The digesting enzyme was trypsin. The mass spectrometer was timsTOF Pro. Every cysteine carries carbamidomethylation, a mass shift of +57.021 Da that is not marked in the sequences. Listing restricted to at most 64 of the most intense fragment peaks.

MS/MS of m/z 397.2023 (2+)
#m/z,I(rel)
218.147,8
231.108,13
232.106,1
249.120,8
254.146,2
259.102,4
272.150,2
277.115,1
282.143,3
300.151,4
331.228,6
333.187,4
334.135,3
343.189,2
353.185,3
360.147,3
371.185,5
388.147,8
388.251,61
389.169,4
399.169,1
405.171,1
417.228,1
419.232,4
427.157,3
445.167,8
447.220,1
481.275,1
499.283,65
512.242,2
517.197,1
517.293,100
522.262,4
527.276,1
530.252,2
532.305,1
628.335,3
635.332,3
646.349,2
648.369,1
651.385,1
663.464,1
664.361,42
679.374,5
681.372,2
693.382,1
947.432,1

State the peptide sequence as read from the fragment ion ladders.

The precursor at m/z 397.2023, charge 2+, has a neutral mass of 792.390 Da.

We read the y series from the C-terminus, starting from water plus a proton (19.018):
y2 218.147: +199.129 = a gap, perhaps A + K
y3 331.228: +113.081 = L/I
y4 388.251: +57.023 = G
y5 517.293: +129.042 = E
y6 664.361: +147.068 = F
Step from the last y ion to MH+: 129.04 = E

Combined: EFEGL[gap 199.129]. These steps give only the mass of each gap. L = Leu or Ile.

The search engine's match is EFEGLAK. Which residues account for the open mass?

AK weighs 199.132, for the gap of 199.129.
Peptide mass: 792.402 Da (calculated).

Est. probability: 99%
Peaks accounted for: [(218.147, "y2"), (249.120, "a2"), (259.102, "b2-H2O"), (277.115, "b2"), (282.143, "internal-EGL-H2O"), (300.151, "internal-EGL"), (331.228, "y3"), (334.135, "internal-FEG"), (371.185, "internal-EGLA"), (388.147, "b3-H2O"), (388.251, "y4"), (445.167, "b4-H2O"), (447.220, "internal-FEGL"), (499.283, "y5-H2O"), (517.293, "y5"), (646.349, "y6-H2O"), (664.361, "y6")]